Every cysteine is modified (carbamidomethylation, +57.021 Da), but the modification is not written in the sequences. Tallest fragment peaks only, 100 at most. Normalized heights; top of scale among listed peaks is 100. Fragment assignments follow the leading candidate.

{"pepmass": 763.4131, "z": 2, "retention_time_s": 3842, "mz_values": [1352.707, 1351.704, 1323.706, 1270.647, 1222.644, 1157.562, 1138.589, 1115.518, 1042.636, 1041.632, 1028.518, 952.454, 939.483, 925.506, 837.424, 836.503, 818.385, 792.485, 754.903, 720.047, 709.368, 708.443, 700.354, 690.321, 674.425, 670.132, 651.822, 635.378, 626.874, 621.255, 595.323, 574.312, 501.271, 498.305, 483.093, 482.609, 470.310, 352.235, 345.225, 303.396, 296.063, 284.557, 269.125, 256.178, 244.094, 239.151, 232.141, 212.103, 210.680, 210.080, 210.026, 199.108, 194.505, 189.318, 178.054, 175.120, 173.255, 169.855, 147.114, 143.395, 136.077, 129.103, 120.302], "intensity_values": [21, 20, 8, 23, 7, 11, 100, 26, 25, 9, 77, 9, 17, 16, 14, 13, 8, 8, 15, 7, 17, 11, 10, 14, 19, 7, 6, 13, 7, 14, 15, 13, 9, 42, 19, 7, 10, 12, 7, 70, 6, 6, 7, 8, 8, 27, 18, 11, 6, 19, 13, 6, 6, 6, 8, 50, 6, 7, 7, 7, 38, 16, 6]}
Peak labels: 175.120 is y1, 239.151 is b2-NH3, 256.178 is b2, 352.235 is b3-NH3, 470.310 is a4, 498.305 is b4, 690.321 is y7, 708.443 is b6, 754.903 is p-NH3^2, 818.385 is y8, 836.503 is b7, 1028.518 is y10, 1157.562 is y11, 1270.647 is y12, 1323.706 is a13, 1351.704 is b13, 1352.707 is b13 iso1
Interpretation: VRLEPIQSGGGQER (0.99)
Calculated monoisotopic mass: 1524.8009 Da; Precursor error: +7.1 ppm; Residues whose order the peaks leave open: V1-R2, P5-I6, S8-E13

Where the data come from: The sample material stems from Drosophila melanogaster. The study maps mitochondrial protein methylation in Drosophila larvae using stable isotope labelling of amino acids in flies (methyl-SILAF) on holidic food. These runs appear to test whether folate species contribute methyl groups to proteins: larvae were fed heavy-labelled serine and total lysates were compared with a background run. Digestion enzyme: trypsin. Fragmentation: HCD.